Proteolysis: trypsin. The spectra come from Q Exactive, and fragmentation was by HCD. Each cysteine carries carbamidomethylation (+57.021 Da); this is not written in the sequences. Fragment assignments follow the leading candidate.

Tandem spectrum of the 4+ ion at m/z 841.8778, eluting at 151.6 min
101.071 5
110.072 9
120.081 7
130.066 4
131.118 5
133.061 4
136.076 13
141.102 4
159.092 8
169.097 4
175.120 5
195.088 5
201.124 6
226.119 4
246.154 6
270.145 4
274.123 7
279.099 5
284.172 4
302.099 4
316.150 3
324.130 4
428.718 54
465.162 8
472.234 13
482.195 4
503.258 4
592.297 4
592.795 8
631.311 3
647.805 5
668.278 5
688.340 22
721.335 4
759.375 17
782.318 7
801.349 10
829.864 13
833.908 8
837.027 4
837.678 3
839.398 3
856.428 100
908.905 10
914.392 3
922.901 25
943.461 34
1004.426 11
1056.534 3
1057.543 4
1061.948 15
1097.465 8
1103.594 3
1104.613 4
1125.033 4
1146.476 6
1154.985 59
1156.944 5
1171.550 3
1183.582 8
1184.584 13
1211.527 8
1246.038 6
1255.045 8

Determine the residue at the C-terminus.
Arginine, symbol R.

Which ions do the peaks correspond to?
immonium Q at 101.07, immonium H at 110.07, immonium F at 120.08, immonium Y at 136.08, internal PA-CO at 141.10, immonium W at 159.09, internal PA at 169.10, y1 at 175.12, b2 at 195.09, internal LS at 201.12, internal PAG at 226.12, y2 at 246.15, internal YD at 279.10, internal DAD at 302.10, internal DLS at 316.15, b3 at 324.13, y8++ at 428.72, internal YDAD at 465.16, y9++ at 472.23, b5 at 482.20, y4 at 503.26, y5 at 631.31, b11++ at 647.81, b6 at 668.28, y6 at 688.34, b12++ at 721.34, y7 at 759.38, b7 at 782.32, b13++ at 801.35, b14++ at 829.86, b21+++ at 837.03, y8-NH3 at 839.40, y8 at 856.43, b15-NH3++ at 914.39, b15++ at 922.90, y9 at 943.46, b16++ at 1004.43, y10 at 1056.53, y10 isotope at 1057.54, b17++ at 1061.95, b18++ at 1097.47, b19-NH3++ at 1146.48, b19++ at 1154.99, b20++ at 1211.53, b21-H2O++ at 1246.04, b21++ at 1255.05

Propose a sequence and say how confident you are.
1. HGESAWNLENRFCGWYDADLSPAGQQEAR (almost certain)

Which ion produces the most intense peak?
The peak at m/z 856.428 belongs to y8, i.e. the last 8 residues (PAGQQEAR), charge 1+.

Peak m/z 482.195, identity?
The peak at m/z 482.195 is assigned to b5, which represents the first 5 residues (HGESA), charge 1+.